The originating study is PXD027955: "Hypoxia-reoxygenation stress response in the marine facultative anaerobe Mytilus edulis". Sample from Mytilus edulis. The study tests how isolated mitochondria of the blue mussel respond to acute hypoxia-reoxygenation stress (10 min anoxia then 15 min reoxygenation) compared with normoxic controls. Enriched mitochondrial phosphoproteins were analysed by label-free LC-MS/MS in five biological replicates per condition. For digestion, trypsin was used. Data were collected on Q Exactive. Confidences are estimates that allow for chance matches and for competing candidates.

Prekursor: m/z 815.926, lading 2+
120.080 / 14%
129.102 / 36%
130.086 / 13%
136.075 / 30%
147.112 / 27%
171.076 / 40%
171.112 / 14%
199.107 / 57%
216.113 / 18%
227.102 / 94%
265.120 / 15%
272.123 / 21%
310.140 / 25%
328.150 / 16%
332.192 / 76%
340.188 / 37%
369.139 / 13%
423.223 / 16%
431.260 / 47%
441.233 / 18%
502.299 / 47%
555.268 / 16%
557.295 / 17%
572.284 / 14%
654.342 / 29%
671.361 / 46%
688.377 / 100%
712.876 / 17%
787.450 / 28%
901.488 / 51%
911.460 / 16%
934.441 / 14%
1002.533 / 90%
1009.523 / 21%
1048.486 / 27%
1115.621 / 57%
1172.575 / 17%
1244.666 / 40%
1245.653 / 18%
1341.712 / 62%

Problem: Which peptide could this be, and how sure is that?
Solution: TSTPELTNVWAVGQK, probability 99%

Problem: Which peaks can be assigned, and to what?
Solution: y1-H2O = 129.102 | y1-NH3 = 130.086 | y1 = 147.112 | b2-H2O = 171.076 | internal-AV = 171.112 | internal-TP = 199.107 | internal-PE = 227.102 | b3-H2O = 272.123 | internal-TPE-H2O = 310.140 | internal-TPE = 328.150 | y3 = 332.192 | internal-PEL = 340.188 | y4 = 431.260 | internal-TPEL = 441.233 | y5 = 502.299 | internal-PELTNV = 654.342 | y12++ = 671.361 | y6 = 688.377 | y13-H2O++ = 712.876 | y7 = 787.450 | y8 = 901.488 | y9 = 1002.533 | y10 = 1115.621 | y11 = 1244.666 | y12 = 1341.712

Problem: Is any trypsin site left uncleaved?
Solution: No missed sites.

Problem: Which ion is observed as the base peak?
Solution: m/z 688.377 is labelled y6, which refers to the last 6 residues (WAVGQK), charge 1+.

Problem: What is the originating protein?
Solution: COPS8 (MEDL_57254, A0A8S3UR33), residues 64 to 78.

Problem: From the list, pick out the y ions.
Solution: y1, y3, y4, y5, y6, y7, y8, y9, y10, y11 and y12.